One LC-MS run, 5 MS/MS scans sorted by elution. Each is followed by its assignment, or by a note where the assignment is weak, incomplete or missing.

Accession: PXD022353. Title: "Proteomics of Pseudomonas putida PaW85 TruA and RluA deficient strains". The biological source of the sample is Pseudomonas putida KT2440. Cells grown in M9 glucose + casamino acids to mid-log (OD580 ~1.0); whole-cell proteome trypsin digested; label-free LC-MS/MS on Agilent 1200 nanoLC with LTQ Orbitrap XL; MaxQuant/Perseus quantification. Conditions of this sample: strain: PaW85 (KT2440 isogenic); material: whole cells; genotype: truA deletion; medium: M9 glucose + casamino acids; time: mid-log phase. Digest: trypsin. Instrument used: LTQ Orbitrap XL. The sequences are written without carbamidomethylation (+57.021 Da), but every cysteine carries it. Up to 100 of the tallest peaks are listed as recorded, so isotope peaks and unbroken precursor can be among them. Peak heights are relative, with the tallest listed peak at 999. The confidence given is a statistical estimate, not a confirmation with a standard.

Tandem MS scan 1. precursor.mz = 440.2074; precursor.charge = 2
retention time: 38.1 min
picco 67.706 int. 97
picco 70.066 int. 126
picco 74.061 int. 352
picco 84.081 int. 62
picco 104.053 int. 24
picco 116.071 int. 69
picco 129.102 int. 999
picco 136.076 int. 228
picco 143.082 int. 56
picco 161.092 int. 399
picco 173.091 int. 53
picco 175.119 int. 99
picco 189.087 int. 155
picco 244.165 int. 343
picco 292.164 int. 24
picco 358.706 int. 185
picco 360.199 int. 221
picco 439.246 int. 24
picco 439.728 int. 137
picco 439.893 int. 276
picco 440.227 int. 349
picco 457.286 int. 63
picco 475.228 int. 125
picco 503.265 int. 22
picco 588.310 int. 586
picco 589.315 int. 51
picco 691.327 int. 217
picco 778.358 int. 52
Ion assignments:
244.165  y2
503.265  y4
691.327  y6
778.358  y7
189.087  b2
129.102  y1-H2O
74.061  a1
161.092  a2
70.066  P immonium
84.081  K-NH3 immonium
104.053  M immonium
Interpretation: TSGMMQPK (confidence 90%)
Elemental formula: C35H62N10O12S2
Protein's organism: Pseudomonas putida

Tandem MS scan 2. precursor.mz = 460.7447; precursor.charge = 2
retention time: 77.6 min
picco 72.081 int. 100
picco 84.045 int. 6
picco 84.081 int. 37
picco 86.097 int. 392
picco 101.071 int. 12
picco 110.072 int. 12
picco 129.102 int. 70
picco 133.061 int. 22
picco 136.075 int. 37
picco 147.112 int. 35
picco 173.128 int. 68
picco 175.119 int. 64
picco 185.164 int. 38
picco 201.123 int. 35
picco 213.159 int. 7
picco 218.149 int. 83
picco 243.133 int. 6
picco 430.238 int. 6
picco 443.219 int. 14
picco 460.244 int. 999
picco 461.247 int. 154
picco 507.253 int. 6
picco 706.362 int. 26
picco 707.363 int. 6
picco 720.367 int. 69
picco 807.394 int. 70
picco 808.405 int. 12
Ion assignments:
147.112  y1
507.253  y4
720.367  y7
807.394  y8
201.123  b2
129.102  y1-H2O
173.128  a2
72.081  V immonium
84.081  K-NH3 immonium
86.097  L/I immonium
808.405  y8 isotope
Interpretation: LSGGVSSWK (confidence 85%)
Elemental formula: C41H65N11O13
Protein's organism: Pseudomonas putida

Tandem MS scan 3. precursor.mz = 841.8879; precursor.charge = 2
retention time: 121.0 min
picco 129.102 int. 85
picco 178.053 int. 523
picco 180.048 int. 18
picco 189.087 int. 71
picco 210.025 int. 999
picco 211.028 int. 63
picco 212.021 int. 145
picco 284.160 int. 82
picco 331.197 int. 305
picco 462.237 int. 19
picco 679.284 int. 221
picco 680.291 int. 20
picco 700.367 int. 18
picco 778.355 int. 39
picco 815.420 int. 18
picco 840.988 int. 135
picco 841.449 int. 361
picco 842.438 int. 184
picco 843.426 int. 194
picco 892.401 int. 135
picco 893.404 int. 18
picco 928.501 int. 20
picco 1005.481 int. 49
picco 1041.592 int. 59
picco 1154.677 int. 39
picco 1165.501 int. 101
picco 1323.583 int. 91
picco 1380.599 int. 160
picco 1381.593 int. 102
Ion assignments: no assignments
Interpretation: no peptide assigned

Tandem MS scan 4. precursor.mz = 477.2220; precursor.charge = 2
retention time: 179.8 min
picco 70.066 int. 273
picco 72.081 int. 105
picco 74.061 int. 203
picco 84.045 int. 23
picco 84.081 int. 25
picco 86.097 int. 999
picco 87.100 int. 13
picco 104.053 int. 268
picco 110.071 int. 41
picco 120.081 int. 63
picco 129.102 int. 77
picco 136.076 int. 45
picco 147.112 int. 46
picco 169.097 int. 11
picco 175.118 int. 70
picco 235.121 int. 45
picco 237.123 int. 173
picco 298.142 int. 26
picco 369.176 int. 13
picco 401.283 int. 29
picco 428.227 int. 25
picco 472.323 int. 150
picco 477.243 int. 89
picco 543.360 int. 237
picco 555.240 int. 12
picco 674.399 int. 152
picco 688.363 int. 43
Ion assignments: no assignments
Interpretation: not identified

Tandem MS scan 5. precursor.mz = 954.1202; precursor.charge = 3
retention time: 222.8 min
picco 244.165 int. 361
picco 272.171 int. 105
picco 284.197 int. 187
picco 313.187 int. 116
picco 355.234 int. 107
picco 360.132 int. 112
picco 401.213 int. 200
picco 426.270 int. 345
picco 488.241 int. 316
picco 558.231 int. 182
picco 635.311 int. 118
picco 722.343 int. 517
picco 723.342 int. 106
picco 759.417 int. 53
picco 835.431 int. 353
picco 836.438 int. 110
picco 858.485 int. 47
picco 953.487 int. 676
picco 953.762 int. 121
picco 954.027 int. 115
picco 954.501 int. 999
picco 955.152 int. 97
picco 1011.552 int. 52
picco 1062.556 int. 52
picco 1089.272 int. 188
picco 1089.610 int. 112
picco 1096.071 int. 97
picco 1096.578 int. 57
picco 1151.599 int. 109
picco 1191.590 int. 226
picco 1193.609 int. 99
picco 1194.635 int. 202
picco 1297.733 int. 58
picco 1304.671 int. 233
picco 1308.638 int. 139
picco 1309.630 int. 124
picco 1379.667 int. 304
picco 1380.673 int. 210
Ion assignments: no assignments
Interpretation: unidentified